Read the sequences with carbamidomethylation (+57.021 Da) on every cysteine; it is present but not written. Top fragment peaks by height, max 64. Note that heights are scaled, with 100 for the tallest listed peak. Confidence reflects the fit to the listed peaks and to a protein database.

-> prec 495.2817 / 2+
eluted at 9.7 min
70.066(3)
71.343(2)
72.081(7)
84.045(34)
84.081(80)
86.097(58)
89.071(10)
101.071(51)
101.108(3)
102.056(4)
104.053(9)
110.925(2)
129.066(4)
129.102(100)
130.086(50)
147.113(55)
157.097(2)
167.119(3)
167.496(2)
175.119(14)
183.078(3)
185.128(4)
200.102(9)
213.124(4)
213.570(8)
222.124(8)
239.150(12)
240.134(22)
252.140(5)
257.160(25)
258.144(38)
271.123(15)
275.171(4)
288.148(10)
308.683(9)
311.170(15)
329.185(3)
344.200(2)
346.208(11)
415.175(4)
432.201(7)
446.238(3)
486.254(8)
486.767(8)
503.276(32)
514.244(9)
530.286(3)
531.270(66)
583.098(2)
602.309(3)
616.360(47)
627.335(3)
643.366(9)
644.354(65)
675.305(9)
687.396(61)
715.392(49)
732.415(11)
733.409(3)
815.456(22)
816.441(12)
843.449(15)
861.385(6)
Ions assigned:
147.113  y1
275.171  y2
346.208  y3
288.148  b2
432.201  b4
531.270  b5
644.354  b6
715.392  b7
843.449  b8
129.102  y1-H2O
130.086  y1-NH3
257.160  y2-H2O
258.144  y2-NH3
329.185  y3-NH3
271.123  b2-NH3
415.175  b4-NH3
514.244  b5-NH3
503.276  a5
616.360  a6
687.396  a7
815.456  a8
486.767  p-NH3++
157.097  internal GV
185.128  internal IA
200.102  internal AQ
72.081  V immonium
84.045  Q-NH3 immonium
84.081  K-NH3 immonium
86.097  L/I immonium
101.071  Q immonium
101.108  K immonium
104.053  M immonium
Candidates, best first:
1) MRSGVIAQK: 0.99
Modifications: none | Error: +0.1 ppm | Measured neutral mass: 988.549 Da | Order not shown by the fragments: M1-R2, S3-G4

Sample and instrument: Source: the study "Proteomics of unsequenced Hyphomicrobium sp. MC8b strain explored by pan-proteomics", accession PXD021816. Taxon: Hyphomicrobium sp. MC8b. Sample conditions: strain: MC8b; material: cells; medium: mineral minimal medium; time: exponential phase; genome: PRJEB40967. Protease for the digest: trypsin. Instrument used: Q Exactive HF.